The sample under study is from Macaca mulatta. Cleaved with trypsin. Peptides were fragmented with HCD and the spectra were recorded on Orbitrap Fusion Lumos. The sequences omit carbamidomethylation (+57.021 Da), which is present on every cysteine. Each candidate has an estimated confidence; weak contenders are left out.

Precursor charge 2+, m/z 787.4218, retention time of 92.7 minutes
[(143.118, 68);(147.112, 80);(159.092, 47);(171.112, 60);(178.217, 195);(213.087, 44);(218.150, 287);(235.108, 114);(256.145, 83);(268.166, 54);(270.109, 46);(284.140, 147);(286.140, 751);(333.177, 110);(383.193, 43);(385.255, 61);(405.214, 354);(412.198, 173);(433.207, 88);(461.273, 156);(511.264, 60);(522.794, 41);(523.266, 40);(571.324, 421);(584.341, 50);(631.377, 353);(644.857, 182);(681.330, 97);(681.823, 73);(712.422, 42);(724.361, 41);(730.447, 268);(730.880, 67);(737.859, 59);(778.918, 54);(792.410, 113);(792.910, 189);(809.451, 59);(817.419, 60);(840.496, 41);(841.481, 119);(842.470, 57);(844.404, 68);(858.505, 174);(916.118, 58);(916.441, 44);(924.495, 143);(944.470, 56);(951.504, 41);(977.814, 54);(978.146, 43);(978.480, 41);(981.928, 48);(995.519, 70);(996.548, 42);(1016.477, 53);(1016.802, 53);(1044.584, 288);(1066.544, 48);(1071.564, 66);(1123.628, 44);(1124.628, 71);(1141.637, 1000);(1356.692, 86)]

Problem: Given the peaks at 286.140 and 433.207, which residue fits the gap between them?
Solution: Spacing 147.067 -> phenylalanine (F), residue mass 147.068.

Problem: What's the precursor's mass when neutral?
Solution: The expression (m/z − 1.00728) × 2 evaluates to 1572.829 Da.

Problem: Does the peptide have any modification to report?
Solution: Negative.

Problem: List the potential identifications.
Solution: LGDFPWQVGIKDAK
Assignment confidence: 0.99

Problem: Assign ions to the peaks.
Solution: a2 (143.118), y1 (147.112), W immonium (159.092), b2 (171.112), y2 (218.150), int. PW-CO (256.145), int. PW (284.140), b3 (286.140), y3 (333.177), a4 (405.214), int. PWQ (412.198), b4 (433.207), y4 (461.273), int. PWQV (511.264), y9++ (522.794), y10++ (571.324), y6 (631.377), y11++ (644.857), y7 (730.447), y13++ (730.880), prec-NH3++ (778.918), y8-H2O (840.496), y8-NH3 (841.481), b7 (844.404), y8 (858.505), y9 (1044.584), y10-H2O (1123.628), y10 (1141.637), b12 (1356.692)

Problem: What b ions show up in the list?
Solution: b2, b3, b4, b7 and b12.

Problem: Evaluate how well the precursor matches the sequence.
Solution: The expected m/z is 787.4223, making the error -0.6 ppm.